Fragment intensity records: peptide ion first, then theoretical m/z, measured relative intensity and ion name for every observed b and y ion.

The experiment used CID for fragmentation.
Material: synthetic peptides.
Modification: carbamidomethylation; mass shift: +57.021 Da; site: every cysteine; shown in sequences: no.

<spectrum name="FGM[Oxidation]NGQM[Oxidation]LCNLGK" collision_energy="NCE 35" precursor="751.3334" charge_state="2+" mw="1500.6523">
<mz_array>204.134 317.218 352.133 426.209 431.261 466.175 490.239 518.749 523.197 575.771 591.292 649.289 651.255 677.799 704.376 798.291 851.411 911.375 979.470 1036.491 1071.406 1150.534 1185.449 1297.570 1298.533 1354.591 1355.554</mz_array>
<intensity_array>1 19 12 1 42 13 1 2 5 6 100 1 15 28 76 11 77 23 27 67 18 59 20 2 56 1 11</intensity_array>
<annotation>"y2" "y3" "b3" "y7++" "y4" "b4" "y8++" "y9++" "b5" "y10++" "y5" "y11++" "b6" "y12++" "y6" "b7" "y7" "b8" "y8" "y9" "b9" "y10" "b10" "y11" "b11" "y12" "b12"</annotation>
</spectrum>

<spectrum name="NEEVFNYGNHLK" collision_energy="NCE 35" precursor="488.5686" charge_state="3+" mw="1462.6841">
<mz_array>147.113 199.132 244.093 256.153 260.197 284.664 373.135 397.256 472.204 511.299 546.285 568.320 602.755 610.807 619.272 659.297 675.328 731.383 733.315 845.426 896.378 992.495 1067.443 1091.563 1204.502</mz_array>
<intensity_array>1 8 48 1 4 4 17 2 13 4 100 28 75 5 3 1 32 13 10 5 1 2 1 1 1</intensity_array>
<annotation>"y1" "y3++" "b2" "y4++" "y2" "y5++" "b3" "y3" "b4" "y4" "y9++" "y5" "b10++" "y10++" "b5" "b11++" "y11++" "y6" "b6" "y7" "b7" "y8" "b9" "y9" "b10"</annotation>
</spectrum>

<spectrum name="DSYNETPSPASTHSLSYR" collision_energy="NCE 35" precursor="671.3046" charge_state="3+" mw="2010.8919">
<mz_array>203.066 213.111 313.169 338.182 366.130 381.698 425.214 432.222 475.738 480.173 511.257 538.298 559.783 603.299 609.215 625.330 651.826 694.292 702.349 710.263 737.808 762.389 766.871 794.350 807.316 823.892 863.437 894.348 905.424 948.940 950.469 991.400 1021.506 1062.438 1118.559 1149.469 1205.591 1302.644 1387.576</mz_array>
<intensity_array>1 1 1 1 2 1 1 2 3 5 1 1 8 4 21 2 100 2 95 16 1 1 32 1 1 56 1 1 9 1 1 1 1 1 1 1 1 1 1</intensity_array>
<annotation>"b2" "y3++" "y5++" "y2" "b3" "y6++" "y3" "y7++" "y8++" "b4" "y9++" "y4" "y10++" "y11++" "b5" "y5" "y12++" "b13++" "y13++" "b6" "b14++" "y6" "y14++" "b15++" "b7" "y15++" "y7" "b8" "y16++" "y17++" "y8" "b9" "y9" "b10" "y10" "b11" "y11" "y12" "b13"</annotation>
</spectrum>

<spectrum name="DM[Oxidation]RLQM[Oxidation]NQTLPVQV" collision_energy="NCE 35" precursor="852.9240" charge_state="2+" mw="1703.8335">
<mz_array>246.145 419.171 442.266 461.199 525.229 532.255 555.350 575.753 632.295 656.398 660.313 721.893 730.355 784.456 794.385 795.411 807.349 898.499 921.392 1045.535 1049.450 1150.498 1173.593 1263.582 1286.677 1442.778 1459.703</mz_array>
<intensity_array>2 1 50 1 1 2 5 1 1 1 2 3 4 2 15 13 4 1 2 1 4 6 2 100 1 1 10</intensity_array>
<annotation>"y2" "b3" "y4" "b7++" "b8++" "b4" "y5" "b9++" "b10++" "y6" "b5" "y12++" "b12++" "y7" "b13++" "y13++" "b6" "y8" "b7" "y9" "b8" "b9" "y10" "b10" "y11" "y12" "b12"</annotation>
</spectrum>

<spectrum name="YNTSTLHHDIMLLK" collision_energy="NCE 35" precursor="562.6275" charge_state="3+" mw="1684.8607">
<mz_array>187.144 252.664 260.197 278.114 373.281 379.161 409.196 435.249 466.193 477.725 504.321 535.239 560.321 591.781 610.845 617.405 654.361 704.884 713.843 732.432 761.906 817.384 869.491 1006.550 1119.634 1182.554 1408.762</mz_array>
<intensity_array>1 1 1 13 1 3 1 7 1 1 5 2 1 1 9 2 25 100 2 3 17 1 2 1 1 1 1</intensity_array>
<annotation>"y3++" "y4++" "y2" "b2" "y3" "b3" "b7++" "y7++" "b4" "b8++" "y4" "b9++" "y9++" "b10++" "y10++" "y5" "y11++" "y12++" "b12++" "y6" "y13++" "b7" "y7" "y8" "y9" "b10" "y12"</annotation>
</spectrum>

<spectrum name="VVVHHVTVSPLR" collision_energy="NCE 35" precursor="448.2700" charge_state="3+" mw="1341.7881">
<mz_array>175.119 193.132 199.144 218.139 286.182 286.669 288.203 298.213 336.203 385.256 386.727 435.271 436.261 454.769 472.288 479.777 523.299 528.303 571.356 572.833 584.846 622.367 671.399 672.404 771.472 772.446 871.515 908.531 958.547</mz_array>
<intensity_array>1 1 14 1 2 2 1 1 9 9 17 1 27 4 17 5 13 1 20 100 1 21 4 15 3 4 1 6 1</intensity_array>
<annotation>"y1" "y3++" "b2" "b4++" "y5++" "b5++" "y2" "b3" "b6++" "y3" "b7++" "b4" "b8++" "y8++" "y4" "b9++" "y9++" "b10++" "y5" "y10++" "b11++" "y11++" "b6" "y6" "y7" "b7" "b8" "y8" "b9"</annotation>
</spectrum>

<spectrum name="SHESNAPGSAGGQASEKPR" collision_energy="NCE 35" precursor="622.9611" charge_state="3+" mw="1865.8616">
<mz_array>221.090 225.098 265.158 272.172 278.112 308.674 344.193 354.141 390.667 400.267 408.222 434.183 436.733 441.173 465.244 469.702 498.212 500.762 526.723 529.309 555.216 572.789 590.753 616.341 626.253 626.271 656.834 669.787 687.378 713.855 723.306 734.308 757.371 780.327 798.356 815.437 821.893 846.882 867.359 872.458 929.480 938.396 995.418 1000.517 1052.439 1087.549 1144.571 1180.498 1241.623 1251.535 1467.609</mz_array>
<intensity_array>1 20 1 5 1 1 2 11 1 11 1 1 2 2 4 1 1 5 2 3 6 5 4 6 2 2 6 1 8 12 1 5 29 1 1 2 100 1 2 4 10 2 1 3 1 1 1 1 3 1 1</intensity_array>
<annotation>"b4++" "b2" "y4++" "y2" "b5++" "y5++" "y6++" "b3" "b8++" "y3" "y7++" "b9++" "y8++" "b4" "y9++" "b10++" "b11++" "y10++" "b12++" "y4" "b5" "y12++" "b13++" "y5" "b6" "b14++" "y14++" "b15++" "y6" "y15++" "b7" "b16++" "y16++" "b8" "b17++" "y7" "y17++" "b18++" "b9" "y8" "y9" "b10" "b11" "y10" "b12" "y11" "y12" "b13" "y13" "b14" "b16"</annotation>
</spectrum>

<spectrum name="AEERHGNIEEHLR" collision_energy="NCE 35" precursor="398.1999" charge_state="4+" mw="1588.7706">
<mz_array>175.119 185.440 201.087 208.435 213.135 227.442 228.454 266.149 277.656 288.203 303.151 304.163 312.148 323.170 330.130 340.659 342.177 368.856 389.179 398.719 420.890 425.262 434.866 454.223 455.741 463.904 472.560 484.251 486.231 506.918 518.744 552.781 554.305 583.265 623.290 630.831 651.795 680.311 683.347 695.353 708.337 794.354 796.431 910.474 967.496 1036.481 1165.523</mz_array>
<intensity_array>7 1 12 1 7 1 1 1 15 20 1 1 12 2 3 7 2 5 31 1 34 17 7 13 3 100 1 17 2 30 34 5 11 10 2 1 2 1 9 1 1 1 2 1 1 1 1</intensity_array>
<annotation>"y1" "y4+++" "b2" "b5+++" "y3++" "b6+++" "y5+++" "y6+++" "y4++" "y2" "b8+++" "y7+++" "b5++" "y8+++" "b3" "b6++" "y5++" "y9+++" "b10+++" "y6++" "y10+++" "y3" "b11+++" "b8++" "y7++" "y11+++" "b12+++" "y8++" "b4" "y12+++" "b9++" "y9++" "y4" "b10++" "b5" "y10++" "b11++" "b6" "y5" "y11++" "b12++" "b7" "y6" "y7" "y8" "b9" "b10"</annotation>
</spectrum>